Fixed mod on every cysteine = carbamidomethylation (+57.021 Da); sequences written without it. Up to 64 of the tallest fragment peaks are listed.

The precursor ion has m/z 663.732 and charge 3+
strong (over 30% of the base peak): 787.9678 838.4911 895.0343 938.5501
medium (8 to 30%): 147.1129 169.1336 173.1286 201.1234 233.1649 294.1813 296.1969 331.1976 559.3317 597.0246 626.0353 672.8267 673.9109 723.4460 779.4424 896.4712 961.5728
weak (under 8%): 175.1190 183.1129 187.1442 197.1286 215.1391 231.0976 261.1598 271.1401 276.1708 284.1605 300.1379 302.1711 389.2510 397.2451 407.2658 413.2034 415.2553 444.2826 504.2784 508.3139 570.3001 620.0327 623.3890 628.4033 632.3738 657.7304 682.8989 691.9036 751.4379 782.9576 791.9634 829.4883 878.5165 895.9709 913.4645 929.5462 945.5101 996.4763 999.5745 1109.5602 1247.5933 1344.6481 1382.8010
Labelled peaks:
147.1129  y1 +K
294.1813  y2 +F
407.2658  y3 +L
508.3139  y4 +T
751.4379  y7 +TAA
961.5728  y9 +PL
623.3890  y11^2 +KR
673.9109  y12^2 +T
723.4460  y13^2 +V
787.9678  y14^2 +E
838.4911  y15^2 +T
559.3317  y15^3
895.0343  y16^2 +I
597.0246  y16^3
938.5501  y17^2 +S
626.0353  y17^3
201.1234  b2 +LS
415.2553  b4 +IT
791.9634  b15^2
276.1708  y2-18
632.3738  y6-18
829.4883  y15-18^2
929.5462  y17-18^2
183.1129  b2-18
296.1969  b3-18
397.2451  b4-18
782.9576  b15-18^2
173.1286  a2
657.7304  p-18^3
187.1442  internal IT-28
197.1286  internal IT-18
215.1391  internal IT
231.0976  internal TE
233.1649  internal LF-28
261.1598  internal LF
284.1605  internal SIT-18
302.1711  internal SIT
Proposed peptides: {"LSITEVTKRPLTAATLFK": "99%"}
Mods: none; Molecular formula: C91H157N23O26; Calculated monoisotopic mass: 1988.1670 Da; Share of listed intensity explained: 76%; Source protein: Unconventional myosin-Id (MYO1D, O94832); Location: 552-569; Organism: Homo sapiens; Precursor neutral mass: 1988.174 Da; Residues the ladder does not order: K8-R9, P10-L11, T12-A14

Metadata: The sample under study is from Homo sapiens. Recorded for this sample: strain: HEK293T; material: cells; treatment: MAGED2 R446C bait; genotype: MAGED2 R446C. Peptides were produced with trypsin as the protease. Fragment ions were generated by HCD.